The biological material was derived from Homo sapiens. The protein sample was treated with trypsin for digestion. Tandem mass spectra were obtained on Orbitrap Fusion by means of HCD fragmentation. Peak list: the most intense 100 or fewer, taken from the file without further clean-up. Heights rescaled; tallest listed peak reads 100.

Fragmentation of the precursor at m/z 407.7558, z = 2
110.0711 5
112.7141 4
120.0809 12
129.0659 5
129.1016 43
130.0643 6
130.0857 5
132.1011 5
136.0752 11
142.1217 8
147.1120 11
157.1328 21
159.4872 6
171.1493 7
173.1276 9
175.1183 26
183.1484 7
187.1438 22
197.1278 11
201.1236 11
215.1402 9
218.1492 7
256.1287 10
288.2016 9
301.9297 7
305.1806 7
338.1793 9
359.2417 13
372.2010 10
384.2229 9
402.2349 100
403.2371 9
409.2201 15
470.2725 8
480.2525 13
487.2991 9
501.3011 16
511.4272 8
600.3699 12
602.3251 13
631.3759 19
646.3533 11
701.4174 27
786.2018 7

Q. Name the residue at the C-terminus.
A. Lysine (K)

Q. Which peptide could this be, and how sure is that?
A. {"ITVVPSAK": 0.99}

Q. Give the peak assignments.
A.
129.10	y1-H2O+
130.09	y1-NH3+
147.11	y1+
187.14	a2+
197.13	b2-H2O+
201.12	y2-NH3+
215.14	b2+
218.15	y2+
256.13	int PSA
305.18	y3+
384.22	y4-H2O+
402.23	y4+
403.24	y4+ 13C
501.30	y5+
600.37	y6+
701.42	y7+

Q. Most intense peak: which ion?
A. m/z 402.2349: y4+, the last 4 residues (PSAK), charge 1+.

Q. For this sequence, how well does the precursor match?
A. That is an error of +1.3 ppm, since the calculated m/z is 407.7553.

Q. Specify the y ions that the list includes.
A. y1, y2, y3, y4, y5, y6 and y7.

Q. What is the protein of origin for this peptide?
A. GTP-binding protein 4 (GTPBP4, Q9BZE4), residues 9 to 16.